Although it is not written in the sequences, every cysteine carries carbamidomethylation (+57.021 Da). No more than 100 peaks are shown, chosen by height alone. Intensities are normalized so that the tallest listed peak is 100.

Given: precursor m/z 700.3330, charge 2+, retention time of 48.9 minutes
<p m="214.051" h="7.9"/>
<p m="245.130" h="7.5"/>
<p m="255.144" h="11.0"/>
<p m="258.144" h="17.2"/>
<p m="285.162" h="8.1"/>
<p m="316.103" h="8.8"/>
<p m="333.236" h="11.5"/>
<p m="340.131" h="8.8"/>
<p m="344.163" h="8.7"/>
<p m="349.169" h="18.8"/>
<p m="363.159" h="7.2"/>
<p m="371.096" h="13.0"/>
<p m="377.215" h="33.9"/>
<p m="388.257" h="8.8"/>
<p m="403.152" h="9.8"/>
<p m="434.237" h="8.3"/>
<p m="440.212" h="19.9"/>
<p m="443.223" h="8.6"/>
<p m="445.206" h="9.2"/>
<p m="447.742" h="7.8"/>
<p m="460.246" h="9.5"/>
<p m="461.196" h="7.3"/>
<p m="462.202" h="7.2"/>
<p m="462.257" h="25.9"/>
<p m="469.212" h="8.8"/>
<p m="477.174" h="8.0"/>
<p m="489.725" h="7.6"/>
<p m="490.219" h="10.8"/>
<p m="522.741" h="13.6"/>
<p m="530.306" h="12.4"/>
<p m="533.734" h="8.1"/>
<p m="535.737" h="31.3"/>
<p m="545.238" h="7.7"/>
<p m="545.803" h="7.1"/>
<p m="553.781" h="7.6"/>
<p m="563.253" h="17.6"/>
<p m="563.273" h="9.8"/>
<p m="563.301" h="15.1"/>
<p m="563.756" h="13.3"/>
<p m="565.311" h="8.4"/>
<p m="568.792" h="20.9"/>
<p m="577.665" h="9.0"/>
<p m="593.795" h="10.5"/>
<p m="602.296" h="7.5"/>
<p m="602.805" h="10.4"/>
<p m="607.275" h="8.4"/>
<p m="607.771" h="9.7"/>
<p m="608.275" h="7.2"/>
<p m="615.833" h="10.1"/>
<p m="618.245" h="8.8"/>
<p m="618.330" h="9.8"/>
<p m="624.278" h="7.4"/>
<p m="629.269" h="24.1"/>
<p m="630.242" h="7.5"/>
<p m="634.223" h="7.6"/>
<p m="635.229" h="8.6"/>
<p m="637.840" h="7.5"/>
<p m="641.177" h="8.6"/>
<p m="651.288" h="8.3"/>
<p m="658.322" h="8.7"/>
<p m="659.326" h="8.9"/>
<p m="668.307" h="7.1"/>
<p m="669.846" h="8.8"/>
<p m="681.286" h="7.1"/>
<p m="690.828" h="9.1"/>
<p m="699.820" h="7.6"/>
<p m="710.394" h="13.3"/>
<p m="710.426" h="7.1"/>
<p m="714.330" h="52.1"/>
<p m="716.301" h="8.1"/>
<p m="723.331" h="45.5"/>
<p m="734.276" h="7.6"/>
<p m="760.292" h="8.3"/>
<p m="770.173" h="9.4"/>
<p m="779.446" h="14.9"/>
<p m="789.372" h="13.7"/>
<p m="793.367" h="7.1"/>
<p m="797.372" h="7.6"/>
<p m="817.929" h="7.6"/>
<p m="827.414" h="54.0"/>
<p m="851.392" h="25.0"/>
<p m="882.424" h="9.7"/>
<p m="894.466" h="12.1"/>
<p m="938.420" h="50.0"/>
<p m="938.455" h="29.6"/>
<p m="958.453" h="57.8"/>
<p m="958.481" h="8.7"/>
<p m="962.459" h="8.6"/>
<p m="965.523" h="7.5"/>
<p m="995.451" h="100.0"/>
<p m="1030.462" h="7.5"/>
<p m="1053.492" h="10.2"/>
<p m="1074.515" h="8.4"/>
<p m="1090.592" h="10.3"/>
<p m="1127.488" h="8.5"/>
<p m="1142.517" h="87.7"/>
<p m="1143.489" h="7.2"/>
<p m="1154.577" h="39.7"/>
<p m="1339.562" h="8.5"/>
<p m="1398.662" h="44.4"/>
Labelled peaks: 349.169 (y3), 462.257 (y4), 563.301 (y5), 723.331 (y6), 851.392 (y7), 995.451 (y9), 1142.517 (y10), 607.275 (y11^2), 258.144 (b3), 938.420 (b9), 461.196 (y8-NH3^2), 563.253 (y10-NH3^2), 659.326 (b7-H2O), 462.202 (internal CTLS), 477.174 (internal SQCT), 563.756 (y10-NH3^2 M+1)
Peptide call: VSAFGSQCTLSDK (prob. 99%)
Molecular formula: C58H94N16O22S
Precursor error: +4.7 ppm
From protein: DNA topoisomerase 2 (top2, P08096)
Residues the ladder does not order: V1-S2, G5-S6, S11-K13

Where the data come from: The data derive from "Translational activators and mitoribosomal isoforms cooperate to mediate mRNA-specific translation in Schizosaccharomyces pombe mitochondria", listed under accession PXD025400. The sample comes from Schizosaccharomyces pombe 927. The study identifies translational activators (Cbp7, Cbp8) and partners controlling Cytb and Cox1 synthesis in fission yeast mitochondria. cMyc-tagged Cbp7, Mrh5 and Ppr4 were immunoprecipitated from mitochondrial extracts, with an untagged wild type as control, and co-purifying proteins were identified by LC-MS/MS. Experimental condition: material: mitochondria; extract: anti-cMyc immunoprecipitate. Digestion: trypsin. Spectra from timsTOF Pro.